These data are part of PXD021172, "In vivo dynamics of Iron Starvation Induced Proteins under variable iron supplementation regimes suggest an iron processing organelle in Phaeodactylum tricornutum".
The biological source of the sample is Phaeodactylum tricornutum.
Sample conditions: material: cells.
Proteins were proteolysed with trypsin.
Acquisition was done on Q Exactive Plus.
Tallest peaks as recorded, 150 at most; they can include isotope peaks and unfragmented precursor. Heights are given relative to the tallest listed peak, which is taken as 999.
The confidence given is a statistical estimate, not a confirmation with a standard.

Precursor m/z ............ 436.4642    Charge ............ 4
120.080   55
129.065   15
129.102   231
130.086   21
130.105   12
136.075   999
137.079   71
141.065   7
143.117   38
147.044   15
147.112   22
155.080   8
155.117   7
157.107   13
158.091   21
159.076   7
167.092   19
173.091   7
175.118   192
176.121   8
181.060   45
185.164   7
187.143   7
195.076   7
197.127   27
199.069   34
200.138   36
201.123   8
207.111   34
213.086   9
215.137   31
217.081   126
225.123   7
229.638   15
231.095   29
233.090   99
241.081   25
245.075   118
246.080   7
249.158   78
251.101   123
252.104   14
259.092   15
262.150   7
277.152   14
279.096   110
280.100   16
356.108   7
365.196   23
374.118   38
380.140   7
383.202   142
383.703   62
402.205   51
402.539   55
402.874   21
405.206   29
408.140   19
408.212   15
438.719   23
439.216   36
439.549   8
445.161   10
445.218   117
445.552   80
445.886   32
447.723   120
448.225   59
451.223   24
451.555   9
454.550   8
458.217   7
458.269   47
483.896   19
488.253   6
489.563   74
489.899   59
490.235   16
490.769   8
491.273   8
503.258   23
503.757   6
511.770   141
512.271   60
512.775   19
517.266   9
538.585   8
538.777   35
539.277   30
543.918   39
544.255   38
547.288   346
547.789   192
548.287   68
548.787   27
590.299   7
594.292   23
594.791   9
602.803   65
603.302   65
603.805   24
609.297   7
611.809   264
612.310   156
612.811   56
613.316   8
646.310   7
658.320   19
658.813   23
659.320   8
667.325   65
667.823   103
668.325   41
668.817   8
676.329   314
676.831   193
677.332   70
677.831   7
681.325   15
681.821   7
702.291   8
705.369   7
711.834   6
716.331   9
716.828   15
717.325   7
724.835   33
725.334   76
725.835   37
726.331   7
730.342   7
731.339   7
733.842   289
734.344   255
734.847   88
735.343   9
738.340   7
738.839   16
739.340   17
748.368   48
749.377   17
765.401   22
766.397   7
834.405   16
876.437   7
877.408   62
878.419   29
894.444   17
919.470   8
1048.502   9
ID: IYDEEAKEGFRTER
ID confidence: 99%
Not ruled out: nothing close
Chemical formula: C75H115N21O27; Calculated mass: 1741.8271 Da; Matched intensity: 80%; Bond coverage: 10 of 13; Protein match: Rubredoxin-like domain-containing protein (PHATRDRAFT_50464, B7GE71); Position in protein: 382-395; Organism: Phaeodactylum tricornutum
Explained peaks:
| m/z | ion |
|---|---|
| 120.08 | F immonium |
| 136.08 | Y immonium |
| 137.08 | Y immonium iso1 |
| 157.11 | y1-H2O |
| 158.09 | y1-NH3 |
| 175.12 | y1 |
| 176.12 | y1 iso1 |
| 200.14 | internal AK |
| 213.09 | internal TE-H2O |
| 217.08 | internal DE-CO |
| 231.10 | internal TE |
| 241.08 | internal EE-H2O |
| 245.08 | internal DE |
| 246.08 | internal DE iso1 |
| 249.16 | a2 |
| 251.10 | internal YD-CO |
| 252.10 | internal YD-CO iso1 |
| 259.09 | internal EE |
| 277.15 | b2 |
| 279.10 | internal YD |
| 280.10 | internal YD iso1 |
| 356.11 | internal DEE-H2O |
| 365.20 | y9^3 |
| 374.12 | internal DEE |
| 383.20 | y6^2 |
| 383.70 | y6^2 iso1 |
| 405.21 | y3 |
| 408.14 | internal YDE |
| 408.21 | y10^3 |
| 438.72 | y7-H2O^2 |
| 447.72 | y7^2 |
| 448.23 | y7^2 iso1 |
| 451.22 | y11^3 |
| 451.56 | y11^3 iso1 |
| 489.56 | y12^3 |
| 489.90 | y12^3 iso1 |
| 490.24 | internal EGFR |
| 503.26 | y8-NH3^2 |
| 503.76 | y8-NH3^2 iso1 |
| 511.77 | y8^2 |
| 512.27 | y8^2 iso1 |
| 512.78 | y8^2 iso2 |
| 538.78 | y9-NH3^2 |
| 539.28 | y9-NH3^2 iso1 |
| 543.92 | y13^3 |
| 544.26 | y13^3 iso1 |
| 547.29 | y9^2 |
| 547.79 | y9^2 iso1 |
| 548.29 | y9^2 iso2 |
| 548.79 | y9^2 iso3 |
| 602.80 | y10-H2O^2 |
| 603.30 | y10-H2O^2 iso1 |
| 603.81 | y10-H2O^2 iso2 |
| 611.81 | y10^2 |
| 612.31 | y10^2 iso1 |
| 612.81 | y10^2 iso2 |
| 613.32 | y10^2 iso3 |
| 667.33 | y11-H2O^2 |
| 667.82 | y11-NH3^2 |
| 668.33 | y11-NH3^2 iso1 |
| 676.33 | y11^2 |
| 676.83 | y11^2 iso1 |
| 677.33 | y11^2 iso2 |
| 677.83 | y11^2 iso3 |
| 724.84 | y12-H2O^2 |
| 725.33 | y12-NH3^2 |
| 725.84 | y12-NH3^2 iso1 |
| 726.33 | y12-NH3^2 iso2 |
| 733.84 | y12^2 |
| 734.34 | y12^2 iso1 |
| 734.85 | y12^2 iso2 |
| 735.34 | y12^2 iso3 |
| 748.37 | y6-NH3 |
| 749.38 | y6-NH3 iso1 |
| 765.40 | y6 |
| 877.41 | y7-NH3 |
| 878.42 | y7-NH3 iso1 |
| 894.44 | y7 |